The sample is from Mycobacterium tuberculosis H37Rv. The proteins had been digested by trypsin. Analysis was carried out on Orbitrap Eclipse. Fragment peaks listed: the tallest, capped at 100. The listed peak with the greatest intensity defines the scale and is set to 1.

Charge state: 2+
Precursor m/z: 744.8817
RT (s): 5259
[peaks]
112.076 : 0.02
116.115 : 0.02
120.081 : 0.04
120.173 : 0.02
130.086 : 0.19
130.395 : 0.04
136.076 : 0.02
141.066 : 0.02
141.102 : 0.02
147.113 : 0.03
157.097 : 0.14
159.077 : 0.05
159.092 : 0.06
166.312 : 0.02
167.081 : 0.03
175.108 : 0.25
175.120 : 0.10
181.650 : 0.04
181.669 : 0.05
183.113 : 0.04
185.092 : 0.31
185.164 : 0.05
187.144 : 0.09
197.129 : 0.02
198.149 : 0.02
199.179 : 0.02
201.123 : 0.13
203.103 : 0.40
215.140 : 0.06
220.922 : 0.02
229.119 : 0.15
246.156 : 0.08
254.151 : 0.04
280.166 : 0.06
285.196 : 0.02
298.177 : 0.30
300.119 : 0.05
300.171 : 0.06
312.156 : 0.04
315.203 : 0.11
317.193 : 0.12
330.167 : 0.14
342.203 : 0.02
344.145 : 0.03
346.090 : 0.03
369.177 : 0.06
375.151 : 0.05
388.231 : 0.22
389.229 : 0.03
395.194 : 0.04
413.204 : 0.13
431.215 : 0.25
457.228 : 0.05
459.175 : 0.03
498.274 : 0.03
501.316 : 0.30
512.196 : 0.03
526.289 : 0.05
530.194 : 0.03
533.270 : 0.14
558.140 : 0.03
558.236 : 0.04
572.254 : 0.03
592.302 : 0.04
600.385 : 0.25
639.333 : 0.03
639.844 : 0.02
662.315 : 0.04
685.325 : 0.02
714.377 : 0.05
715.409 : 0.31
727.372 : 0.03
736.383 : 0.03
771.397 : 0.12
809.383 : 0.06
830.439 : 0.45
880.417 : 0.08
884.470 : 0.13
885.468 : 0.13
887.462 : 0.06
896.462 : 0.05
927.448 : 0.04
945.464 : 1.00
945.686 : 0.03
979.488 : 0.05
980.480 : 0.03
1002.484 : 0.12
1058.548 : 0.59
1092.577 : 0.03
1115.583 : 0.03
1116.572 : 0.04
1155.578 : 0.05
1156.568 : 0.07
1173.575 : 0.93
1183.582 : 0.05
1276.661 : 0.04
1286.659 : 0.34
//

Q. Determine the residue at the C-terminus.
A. Arginine (R).

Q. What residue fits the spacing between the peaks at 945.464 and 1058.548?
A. A gap of 113.084 fits leucine or isoleucine (L/I), residue mass 113.084.

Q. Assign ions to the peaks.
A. 175.120 [y1]; 246.156 [y2]; 317.193 [y3]; 388.231 [y4]; 501.316 [y5]; 600.385 [y6]; 715.409 [y7]; 830.439 [y8]; 945.464 [y9]; 1058.548 [y10]; 1173.575 [y11]; 1286.659 [y12]; 203.103 [b2]; 431.215 [b4]; 927.448 [y9-H2O]; 185.092 [b2-H2O]; 298.177 [b3-H2O]; 413.204 [b4-H2O]; 526.289 [b5-H2O]; 175.108 [a2]; 187.144 [int(TL-CO)]; 197.129 [int(TL-H2O)]; 201.123 [int(LD-CO)]; 215.140 [int(TL)]; 229.119 [int(LD)]; 312.156 [int(TLD-H2O)]; 330.167 [int(TLD)]; 342.203 [int(LDL)]; 344.145 [int(DLD)]; 346.090 [int(DDD)]; 457.228 [int(LDLD)]; 459.175 [int(DLDD)]

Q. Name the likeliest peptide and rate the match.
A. TTLDLDDDVIAAAR, probability 99%

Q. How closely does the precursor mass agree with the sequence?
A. The error is +1.4 ppm relative to the theoretical m/z of 744.8807.

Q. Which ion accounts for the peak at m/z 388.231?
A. Assignment for m/z 388.231: y4, i.e. the last 4 residues (AAAR), charge 1+.